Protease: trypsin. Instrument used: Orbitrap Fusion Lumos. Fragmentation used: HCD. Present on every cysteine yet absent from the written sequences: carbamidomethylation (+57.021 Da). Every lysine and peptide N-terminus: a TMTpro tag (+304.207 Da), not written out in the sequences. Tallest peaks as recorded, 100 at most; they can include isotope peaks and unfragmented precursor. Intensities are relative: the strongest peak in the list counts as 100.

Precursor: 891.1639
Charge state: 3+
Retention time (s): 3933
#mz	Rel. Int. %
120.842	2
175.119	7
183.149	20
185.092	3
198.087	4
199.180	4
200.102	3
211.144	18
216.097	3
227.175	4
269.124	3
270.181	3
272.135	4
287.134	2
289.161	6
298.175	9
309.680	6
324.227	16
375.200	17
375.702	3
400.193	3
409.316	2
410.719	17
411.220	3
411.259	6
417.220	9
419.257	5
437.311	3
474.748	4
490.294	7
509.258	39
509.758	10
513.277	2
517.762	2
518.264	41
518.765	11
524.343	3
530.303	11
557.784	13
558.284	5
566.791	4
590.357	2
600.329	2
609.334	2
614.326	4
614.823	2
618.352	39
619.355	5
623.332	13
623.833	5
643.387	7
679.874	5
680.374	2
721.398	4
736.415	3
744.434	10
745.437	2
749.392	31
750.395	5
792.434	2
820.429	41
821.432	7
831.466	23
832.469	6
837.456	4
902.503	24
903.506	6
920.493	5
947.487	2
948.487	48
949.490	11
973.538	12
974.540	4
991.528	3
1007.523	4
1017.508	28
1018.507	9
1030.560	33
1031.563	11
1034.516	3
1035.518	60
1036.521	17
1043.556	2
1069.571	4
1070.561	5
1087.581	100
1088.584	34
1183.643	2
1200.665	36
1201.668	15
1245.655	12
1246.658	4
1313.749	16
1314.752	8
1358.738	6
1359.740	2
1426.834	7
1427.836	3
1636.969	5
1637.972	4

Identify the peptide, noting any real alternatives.
NAQMAQSPILLLGGAASTLLQNR
Est. probability: 0.99

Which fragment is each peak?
{"175.119": "y1", "183.149": "int(PI-CO)", "185.092": "int(SP)", "198.087": "int(QS-H2O)", "199.180": "int(IL-CO)", "200.102": "int(AQ)", "211.144": "int(PI)", "216.097": "int(QS)", "227.175": "int(IL)", "269.124": "int(AQS-H2O)", "272.135": "y2-NH3", "287.134": "int(AQS)", "289.161": "y2", "298.175": "int(SPI)", "324.227": "int(PIL)", "400.193": "y3-NH3", "411.259": "int(SPIL)", "417.220": "y3", "419.257": "b1", "437.311": "int(PILL)", "490.294": "b2", "513.277": "y4-NH3", "530.303": "y4", "590.357": "a3", "618.352": "b3", "619.355": "b3 isotope", "643.387": "y5", "721.398": "a4", "744.434": "y6", "745.437": "y6 isotope", "749.392": "b4", "750.395": "b4 isotope", "792.434": "a5", "820.429": "b5", "821.432": "b5 isotope", "831.466": "y7", "832.469": "y7 isotope", "902.503": "y8", "903.506": "y8 isotope", "920.493": "a6", "948.487": "b6", "949.490": "b6 isotope", "973.538": "y9", "974.540": "y9 isotope", "1007.523": "a7", "1017.508": "b7-H2O", "1018.507": "b7-H2O isotope", "1030.560": "y10", "1031.563": "y10 isotope", "1035.518": "b7", "1036.521": "b7 isotope", "1069.571": "y11-H2O", "1070.561": "y11-NH3", "1087.581": "y11", "1088.584": "y11 isotope", "1183.643": "y12-NH3", "1200.665": "y12", "1201.668": "y12 isotope", "1245.655": "b9", "1246.658": "b9 isotope", "1313.749": "y13", "1314.752": "y13 isotope", "1358.738": "b10", "1359.740": "b10 isotope", "1426.834": "y14", "1427.836": "y14 isotope", "1636.969": "y16", "1637.972": "y16 isotope"}

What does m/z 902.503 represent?
m/z 902.503, ion y8, the last 8 residues (ASTLLQNR), charge 1+.